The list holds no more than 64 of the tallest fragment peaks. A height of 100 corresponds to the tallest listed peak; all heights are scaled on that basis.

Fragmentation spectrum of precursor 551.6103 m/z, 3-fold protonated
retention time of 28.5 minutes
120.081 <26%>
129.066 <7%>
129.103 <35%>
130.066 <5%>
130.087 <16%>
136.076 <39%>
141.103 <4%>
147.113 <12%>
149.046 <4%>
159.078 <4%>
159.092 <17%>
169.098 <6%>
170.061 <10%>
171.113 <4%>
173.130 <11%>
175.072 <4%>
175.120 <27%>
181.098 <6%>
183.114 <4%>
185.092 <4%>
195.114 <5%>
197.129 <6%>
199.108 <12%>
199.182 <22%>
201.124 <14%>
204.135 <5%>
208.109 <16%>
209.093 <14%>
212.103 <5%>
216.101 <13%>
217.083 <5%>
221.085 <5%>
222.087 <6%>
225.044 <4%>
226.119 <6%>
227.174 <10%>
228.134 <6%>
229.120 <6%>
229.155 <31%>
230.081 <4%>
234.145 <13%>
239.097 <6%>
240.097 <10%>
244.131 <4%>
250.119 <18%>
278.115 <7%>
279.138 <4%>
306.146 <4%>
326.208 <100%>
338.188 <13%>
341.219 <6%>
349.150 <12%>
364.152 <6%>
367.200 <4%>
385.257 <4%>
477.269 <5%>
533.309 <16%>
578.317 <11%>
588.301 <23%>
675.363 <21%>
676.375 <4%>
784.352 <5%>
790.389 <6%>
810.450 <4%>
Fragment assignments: y1-18 (129.10) | y1-17 (130.09) | imm. Y (136.08) | y1 (147.11) | a2 (199.18) | int SGV-18 (226.12) | b2 (227.17) | y2 (234.15) | int SGV (244.13) | y7^2 (338.19) | b3 (341.22) | int NYA (349.15) | y5 (477.27) | y6 (578.32) | y7 (675.36) | y8 (790.39)
Best match: IINYANSSDPTSGVSK, 0.99
Modifications: none
Formula: C70H113N19O27
Theoretical neutral mass: 1651.8053 Da
Matched intensity: 31%
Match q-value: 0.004
From protein: Tigger transposable element-derived protein 2 (TIGD2, Q4W5G0)
Residues whose order the peaks leave open: Y4-S8, S12-V14

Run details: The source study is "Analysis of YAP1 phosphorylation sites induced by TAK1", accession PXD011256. Origin (species): Homo sapiens. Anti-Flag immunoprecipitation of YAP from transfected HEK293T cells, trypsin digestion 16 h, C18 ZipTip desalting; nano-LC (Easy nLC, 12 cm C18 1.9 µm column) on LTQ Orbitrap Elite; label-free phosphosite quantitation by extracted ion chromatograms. Sample details: strain: HEK293T; material: cells; genotype: Flag-YAP with HA-TAK1 overexpression; extract: anti-Flag immunoprecipitate (YAP). Protein cleavage by trypsin. Mass spectrometer: LTQ Orbitrap Elite. Fragmentation method: HCD.